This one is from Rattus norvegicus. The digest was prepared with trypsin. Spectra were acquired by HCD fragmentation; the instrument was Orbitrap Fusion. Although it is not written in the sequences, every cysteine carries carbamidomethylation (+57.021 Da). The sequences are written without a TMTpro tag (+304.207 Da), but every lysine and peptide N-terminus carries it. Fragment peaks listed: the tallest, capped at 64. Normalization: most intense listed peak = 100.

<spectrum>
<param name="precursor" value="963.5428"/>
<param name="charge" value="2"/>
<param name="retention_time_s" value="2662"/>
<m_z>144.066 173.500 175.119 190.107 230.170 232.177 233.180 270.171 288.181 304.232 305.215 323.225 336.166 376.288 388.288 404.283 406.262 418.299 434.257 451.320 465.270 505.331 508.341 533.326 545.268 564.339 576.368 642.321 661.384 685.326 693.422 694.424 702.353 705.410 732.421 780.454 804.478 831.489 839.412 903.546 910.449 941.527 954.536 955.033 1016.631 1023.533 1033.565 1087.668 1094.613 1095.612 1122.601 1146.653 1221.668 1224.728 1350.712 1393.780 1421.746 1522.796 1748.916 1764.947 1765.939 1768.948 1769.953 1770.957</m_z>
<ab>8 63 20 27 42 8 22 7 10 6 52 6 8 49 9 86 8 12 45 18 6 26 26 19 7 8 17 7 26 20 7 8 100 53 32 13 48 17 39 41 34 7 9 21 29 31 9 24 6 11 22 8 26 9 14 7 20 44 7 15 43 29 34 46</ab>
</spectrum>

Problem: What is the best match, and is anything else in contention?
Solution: VTAEVVLAHPGGGSTAR (confident, 99%)

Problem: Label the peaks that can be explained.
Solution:
y8 702.353
b1 404.283
b4 705.410
cleaved tag 305.215
a1 376.288
b5 804.478
y16 1522.796
b6 903.546
y9 839.412
y10 910.449
y11 1023.533
b7 1016.631
y13 1221.668
b2 505.331
b8 1087.668
y12 1122.601
p-NH3^2 955.033
y15 1421.746
y1 175.119
y8-NH3 685.326
b3 576.368
y14 1350.712
p-H2O^2 954.536
b9 1224.728
Probable co-eluting peptide: EVQAVSNLSGQGK (2+, m/z 963.05): y1 451.320, y2 508.341, b2 533.326, b3 661.384, y4 693.422, b4 732.421, y5 780.454, b5 831.489, y8 1094.613